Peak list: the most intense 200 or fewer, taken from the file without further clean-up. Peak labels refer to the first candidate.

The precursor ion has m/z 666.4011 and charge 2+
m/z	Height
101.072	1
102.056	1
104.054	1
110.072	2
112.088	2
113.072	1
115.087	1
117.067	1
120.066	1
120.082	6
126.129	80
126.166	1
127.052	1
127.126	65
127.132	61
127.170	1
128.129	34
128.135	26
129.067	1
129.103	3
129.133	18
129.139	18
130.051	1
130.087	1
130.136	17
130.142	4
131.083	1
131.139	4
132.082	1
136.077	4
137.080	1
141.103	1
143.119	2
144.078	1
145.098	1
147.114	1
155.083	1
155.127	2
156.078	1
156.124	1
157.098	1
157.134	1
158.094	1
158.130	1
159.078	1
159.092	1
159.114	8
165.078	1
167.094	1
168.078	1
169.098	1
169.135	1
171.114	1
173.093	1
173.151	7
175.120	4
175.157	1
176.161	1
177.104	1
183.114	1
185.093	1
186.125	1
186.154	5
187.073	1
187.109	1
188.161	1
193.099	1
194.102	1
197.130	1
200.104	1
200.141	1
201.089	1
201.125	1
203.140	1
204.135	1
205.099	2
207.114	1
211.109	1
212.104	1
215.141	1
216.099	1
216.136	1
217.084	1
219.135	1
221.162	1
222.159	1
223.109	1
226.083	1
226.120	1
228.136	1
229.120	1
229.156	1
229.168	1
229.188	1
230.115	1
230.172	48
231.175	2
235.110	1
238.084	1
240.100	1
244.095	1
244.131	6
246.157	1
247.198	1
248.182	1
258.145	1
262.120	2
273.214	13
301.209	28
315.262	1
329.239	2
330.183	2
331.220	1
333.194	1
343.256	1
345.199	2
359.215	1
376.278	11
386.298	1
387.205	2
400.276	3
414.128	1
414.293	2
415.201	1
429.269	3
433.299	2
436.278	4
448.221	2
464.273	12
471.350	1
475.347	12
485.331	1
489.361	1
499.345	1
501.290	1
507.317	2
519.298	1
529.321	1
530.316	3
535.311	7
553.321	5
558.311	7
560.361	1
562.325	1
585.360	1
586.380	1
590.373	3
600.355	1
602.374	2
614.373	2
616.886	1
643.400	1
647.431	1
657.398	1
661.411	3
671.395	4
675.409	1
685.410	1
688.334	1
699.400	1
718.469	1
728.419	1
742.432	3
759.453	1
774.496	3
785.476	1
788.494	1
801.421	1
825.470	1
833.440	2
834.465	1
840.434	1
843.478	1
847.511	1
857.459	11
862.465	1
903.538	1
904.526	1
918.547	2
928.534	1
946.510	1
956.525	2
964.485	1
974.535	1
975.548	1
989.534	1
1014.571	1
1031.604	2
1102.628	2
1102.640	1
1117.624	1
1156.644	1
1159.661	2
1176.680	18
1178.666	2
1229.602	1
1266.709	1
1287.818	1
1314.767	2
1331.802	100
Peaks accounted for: 376.278 (y1+); 475.347 (y2+); 590.373 (y3+); 661.411 (y4+); 774.496 (y5+); 903.538 (y6+); 1031.604 (y7+); 301.209 (b1+); 429.269 (b2+); 558.311 (b3+); 671.395 (b4+); 742.432 (b5+); 857.459 (b6+); 956.525 (b7+); 643.400 (y4-H2O+); 1014.571 (y7-NH3+); 840.434 (b6-NH3+); 273.214 (a1+); 530.316 (a3+); 928.534 (a7+); 657.398 (precursor-H2O++); 1331.802 (precursor+); 101.072 (Imm-Q); 102.056 (Imm-E); 230.172 (whole tag); 126.129 (reporter); 127.126 (reporter); 127.132 (reporter); 128.129 (reporter); 128.135 (reporter); 129.133 (reporter); 129.139 (reporter); 130.136 (reporter); 130.142 (reporter); 131.139 (reporter); 231.175 (whole tag M+1)
Proposed sequence: (+229.16)-AQELADVK(+229.16) - confident
Modified residues: a TMT 6/10/11-plex tag on the N-terminus and a TMT 6/10/11-plex tag on K8; Elemental formula: C53[13C]8H104N12[15N]2O18; Calculated monoisotopic mass: 1330.7862 Da; Bonds covered: 7 of 7; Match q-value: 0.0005; Precursor neutral mass: 1330.788 Da

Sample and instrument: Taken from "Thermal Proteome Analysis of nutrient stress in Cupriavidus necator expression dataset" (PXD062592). Sampled organism(s): Cupriavidus necator H16. Experimental condition: strain: H16; material: cells. Digestion protease: trypsin. Data acquired on Q Exactive. Charge deconvolution was applied to those fragments whose charge was readable.